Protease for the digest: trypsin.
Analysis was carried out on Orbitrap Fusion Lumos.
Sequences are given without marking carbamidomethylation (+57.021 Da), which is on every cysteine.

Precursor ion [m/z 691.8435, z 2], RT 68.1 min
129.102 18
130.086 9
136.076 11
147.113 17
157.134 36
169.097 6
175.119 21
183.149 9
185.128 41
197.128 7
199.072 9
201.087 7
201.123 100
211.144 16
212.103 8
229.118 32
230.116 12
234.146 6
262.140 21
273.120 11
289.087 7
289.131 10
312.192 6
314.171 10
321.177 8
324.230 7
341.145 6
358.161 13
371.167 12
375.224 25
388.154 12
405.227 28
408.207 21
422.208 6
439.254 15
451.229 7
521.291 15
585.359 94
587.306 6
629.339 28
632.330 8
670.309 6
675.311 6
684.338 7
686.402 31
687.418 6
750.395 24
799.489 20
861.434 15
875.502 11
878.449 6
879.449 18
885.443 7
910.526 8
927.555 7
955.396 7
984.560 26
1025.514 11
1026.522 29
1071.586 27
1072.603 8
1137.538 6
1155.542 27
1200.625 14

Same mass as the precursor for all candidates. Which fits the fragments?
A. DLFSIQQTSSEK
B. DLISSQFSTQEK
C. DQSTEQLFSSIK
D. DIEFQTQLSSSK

Answer: D (DIEFQTQLSSSK).

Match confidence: confident, 99%
Ions assigned: y1-H2O = 129.102 | y1-NH3 = 130.086 | y1 = 147.113 | a2 = 201.123 | b2 = 229.118 | y2 = 234.146 | y3 = 321.177 | b3 = 358.161 | y4 = 408.207 | y5 = 521.291 | y6-NH3 = 632.330 | y7 = 750.395 | y8-NH3 = 861.434 | y8 = 878.449 | y9 = 1025.514 | y10-NH3 = 1137.538